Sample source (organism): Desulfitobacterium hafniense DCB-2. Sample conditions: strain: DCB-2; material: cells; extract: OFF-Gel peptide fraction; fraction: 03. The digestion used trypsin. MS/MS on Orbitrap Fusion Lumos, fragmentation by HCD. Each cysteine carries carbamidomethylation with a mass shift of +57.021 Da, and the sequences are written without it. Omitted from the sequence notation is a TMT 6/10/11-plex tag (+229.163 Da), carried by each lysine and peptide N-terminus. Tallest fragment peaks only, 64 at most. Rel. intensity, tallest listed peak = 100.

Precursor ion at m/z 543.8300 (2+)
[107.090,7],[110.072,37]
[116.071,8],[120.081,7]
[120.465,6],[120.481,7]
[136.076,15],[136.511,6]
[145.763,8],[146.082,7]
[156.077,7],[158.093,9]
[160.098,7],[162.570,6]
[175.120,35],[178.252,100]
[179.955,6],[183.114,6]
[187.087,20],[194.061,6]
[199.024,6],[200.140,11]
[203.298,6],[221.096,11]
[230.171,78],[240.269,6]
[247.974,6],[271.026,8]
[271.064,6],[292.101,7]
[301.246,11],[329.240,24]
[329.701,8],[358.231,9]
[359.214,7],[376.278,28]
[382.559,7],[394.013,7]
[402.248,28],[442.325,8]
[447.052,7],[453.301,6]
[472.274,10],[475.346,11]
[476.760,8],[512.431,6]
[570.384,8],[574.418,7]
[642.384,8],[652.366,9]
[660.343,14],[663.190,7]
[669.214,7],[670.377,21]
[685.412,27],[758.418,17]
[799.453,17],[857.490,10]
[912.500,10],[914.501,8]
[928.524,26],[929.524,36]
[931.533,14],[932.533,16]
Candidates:
#1 VIQDNLR (prob. 0.95)
Modifications: only the fixed ones
Cleavages seen: 6 of 6
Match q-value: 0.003
Protein's organism: Desulfitobacterium hafniense
Neutral mass: 1085.645 Da
Residues the ladder does not order: none
Peaks accounted for: 175.120 y1; 402.248 y3; 758.418 y6; 329.240 b1; 442.325 b2; 570.384 b3; 685.412 b4; 799.453 b5; 158.093 y1-NH3; 301.246 a1; 230.171 cleaved tag